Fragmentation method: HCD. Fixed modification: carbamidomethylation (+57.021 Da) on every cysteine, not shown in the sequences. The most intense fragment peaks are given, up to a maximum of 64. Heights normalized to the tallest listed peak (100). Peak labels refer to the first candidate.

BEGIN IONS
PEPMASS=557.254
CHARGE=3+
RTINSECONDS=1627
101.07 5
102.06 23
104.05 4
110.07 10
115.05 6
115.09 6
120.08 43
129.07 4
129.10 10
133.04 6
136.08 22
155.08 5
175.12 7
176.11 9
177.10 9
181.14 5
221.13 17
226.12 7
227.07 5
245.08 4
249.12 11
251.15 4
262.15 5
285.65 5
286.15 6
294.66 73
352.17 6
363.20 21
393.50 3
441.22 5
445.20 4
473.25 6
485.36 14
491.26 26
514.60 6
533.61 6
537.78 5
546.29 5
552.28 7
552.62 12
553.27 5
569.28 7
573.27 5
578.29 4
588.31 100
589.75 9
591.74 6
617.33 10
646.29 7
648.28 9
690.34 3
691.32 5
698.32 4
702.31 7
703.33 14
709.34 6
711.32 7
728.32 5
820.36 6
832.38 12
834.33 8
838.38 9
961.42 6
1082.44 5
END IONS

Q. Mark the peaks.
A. immonium Q at 101.07, immonium E at 102.06, immonium M at 104.05, immonium F at 120.08, y(1) at 175.12, internal-FT-CO at 221.13, internal-PQ at 226.12, internal-ED-H2O at 227.07, internal-ED at 245.08, internal-FT at 249.12, y(2) at 262.15, y(5)-H2O 2+ at 285.65, y(5)-NH3 2+ at 286.15, y(5) 2+ at 294.66, y(6) 2+ at 352.17, y(3) at 363.20, b(4)-H2O at 473.25, b(4) at 491.26, b(5) at 578.29, y(5) at 588.31, b(6)-H2O at 691.32, y(6) at 703.33, b(6) at 709.34, b(7)-H2O at 820.36, y(7) at 832.38, b(7) at 838.38, y(8) at 961.42, b(9) at 1082.44

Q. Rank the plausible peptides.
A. NFTKSMEEDPQTSR (99%)

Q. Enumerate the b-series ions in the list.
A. b4, b5, b6, b7 and b9.

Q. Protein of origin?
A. DNA-dependent protein kinase catalytic subunit (PRKDC, P78527), residues 233 to 246.

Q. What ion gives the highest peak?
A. That's y(5) at m/z 588.31, in other words the last 5 residues (PQTSR), charge 1+.

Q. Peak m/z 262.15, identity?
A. Ion y(2) is the peak at m/z 262.15: the last 2 residues (SR), charge 1+.